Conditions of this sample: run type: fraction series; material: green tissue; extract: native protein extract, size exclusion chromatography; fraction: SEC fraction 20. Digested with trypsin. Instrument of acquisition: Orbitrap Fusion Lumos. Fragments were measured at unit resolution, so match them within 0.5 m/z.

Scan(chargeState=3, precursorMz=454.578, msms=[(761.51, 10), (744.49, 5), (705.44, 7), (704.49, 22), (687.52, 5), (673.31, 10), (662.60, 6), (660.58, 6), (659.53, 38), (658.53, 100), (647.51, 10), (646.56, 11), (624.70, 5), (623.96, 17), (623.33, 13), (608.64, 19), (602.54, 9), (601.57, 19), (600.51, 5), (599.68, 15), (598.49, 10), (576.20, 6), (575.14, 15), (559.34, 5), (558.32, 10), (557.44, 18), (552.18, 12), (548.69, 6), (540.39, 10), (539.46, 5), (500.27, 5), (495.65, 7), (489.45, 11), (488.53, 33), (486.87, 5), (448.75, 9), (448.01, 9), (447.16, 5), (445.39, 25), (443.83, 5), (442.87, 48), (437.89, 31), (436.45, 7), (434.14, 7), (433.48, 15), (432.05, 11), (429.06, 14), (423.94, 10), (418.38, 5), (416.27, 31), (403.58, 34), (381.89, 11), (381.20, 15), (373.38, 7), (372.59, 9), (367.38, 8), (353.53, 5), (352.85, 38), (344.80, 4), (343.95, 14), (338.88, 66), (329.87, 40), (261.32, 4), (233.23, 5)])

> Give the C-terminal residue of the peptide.
K (lysine).

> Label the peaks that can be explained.
488.53 → y4
601.57 → y5 +L
658.53 → y6 +G
329.87 → y6 2+
403.58 → y7 2+ +F
432.05 → y8 2+ +G
557.44 → b5
704.49 → b6 +F
352.85 → b6 2+
761.51 → b7 +G
437.89 → b8 2+ +L
552.18 → b10 2+ +DL
539.46 → b5-H2O
540.39 → b5-NH3
343.95 → b6-H2O 2+
744.49 → b7-NH3
608.64 → b11 2+ or y11-H2O 2+
448.75 → precursor-H2O 3+
489.45 → y4 iso1
602.54 → y5 iso1
659.53 → y6 iso1
705.44 → b6 iso1

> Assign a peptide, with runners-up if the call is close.
QHYAGFGLDLLK
Certainty: 0.99
Next best: nothing close

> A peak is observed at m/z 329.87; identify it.
The ion y6 2+ accounts for m/z 329.87: the last 6 residues (GLDLLK), charge 2+.

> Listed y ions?
y4, y5, y6, y7 and y8.

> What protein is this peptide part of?
T-complex protein 1 subunit alpha (SELMODRAFT_271854, D8ST73), residues 483 to 494.